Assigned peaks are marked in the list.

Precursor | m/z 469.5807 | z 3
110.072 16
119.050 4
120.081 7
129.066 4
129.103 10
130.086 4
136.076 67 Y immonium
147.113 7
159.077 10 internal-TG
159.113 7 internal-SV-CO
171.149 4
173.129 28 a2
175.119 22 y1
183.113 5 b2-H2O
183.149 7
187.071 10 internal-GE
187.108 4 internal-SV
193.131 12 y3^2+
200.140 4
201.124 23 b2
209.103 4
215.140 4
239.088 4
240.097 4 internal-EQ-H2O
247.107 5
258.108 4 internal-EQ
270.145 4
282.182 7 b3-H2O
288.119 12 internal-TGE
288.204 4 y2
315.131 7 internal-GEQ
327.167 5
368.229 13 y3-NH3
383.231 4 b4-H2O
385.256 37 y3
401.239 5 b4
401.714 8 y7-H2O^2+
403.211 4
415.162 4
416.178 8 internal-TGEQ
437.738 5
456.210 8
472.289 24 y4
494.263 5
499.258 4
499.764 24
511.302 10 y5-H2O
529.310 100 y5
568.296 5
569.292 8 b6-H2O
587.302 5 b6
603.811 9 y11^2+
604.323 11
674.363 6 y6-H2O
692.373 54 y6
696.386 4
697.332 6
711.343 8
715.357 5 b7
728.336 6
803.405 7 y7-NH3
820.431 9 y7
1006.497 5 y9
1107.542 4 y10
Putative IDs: {"LSVTGEQYGSPIR": "99%"}
Mods: none
Formula: C61H99N17O21
Monoisotopic mass: 1405.7201 Da
Bond coverage: 10 of 12
Organism: Homo sapiens
Precursor neutral mass: 1405.720 Da
Residues the ladder does not order: L1-S2, G5-E6

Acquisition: The biological source of the sample is Homo sapiens. Tandem mass spectra were obtained by HCD.